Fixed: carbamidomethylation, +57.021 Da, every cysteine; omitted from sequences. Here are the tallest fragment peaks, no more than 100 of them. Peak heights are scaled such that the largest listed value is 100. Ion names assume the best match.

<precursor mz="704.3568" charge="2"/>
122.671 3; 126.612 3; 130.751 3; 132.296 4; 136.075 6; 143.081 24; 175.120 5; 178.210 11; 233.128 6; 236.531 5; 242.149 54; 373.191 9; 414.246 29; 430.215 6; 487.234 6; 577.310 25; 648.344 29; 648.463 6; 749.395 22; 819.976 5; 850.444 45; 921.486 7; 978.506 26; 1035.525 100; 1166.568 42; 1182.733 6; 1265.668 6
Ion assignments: 175.120 (y1 +R); 414.246 (y4 +PAA); 577.310 (y5 +Y); 648.344 (y6 +A); 749.395 (y7 +T); 850.444 (y8 +T); 921.486 (y9 +A); 978.506 (y10 +G); 1035.525 (y11 +G); 1166.568 (y12 +M); 143.081 (b1 +[Carbamyl]-V); 242.149 (b2 +V); 373.191 (b3 +M); 430.215 (b4 +G); 487.234 (b5 +G); 136.075 (imm Y)
Putative peptide: [Carbamyl]-VVMGGATTAYPAAR
How sure: probable, 85%
Could also be: none found
PTMs: carbamylation on the N-terminus; Molecular formula: C60H98N18O19S; Monoisotopic mass: 1406.6976 Da; Error: +1.0 ppm; Backbone bonds with an ion: 11 of 13; Protein's organism: Trichoplusia ni; Residues whose order the peaks leave open: P11-A13

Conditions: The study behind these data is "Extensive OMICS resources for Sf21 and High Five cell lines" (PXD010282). The study covers Spodoptera frugiperda and Trichoplusia ni. Sample details: strain: High Five; material: cells; extract: tryptic peptides, high pH reversed-phase prefractionated; method: MaxQuant Andromeda peak list, HCD FTMS. The peptides come from proteins digested with trypsin. Note that fragments of known charge are reported as if singly charged.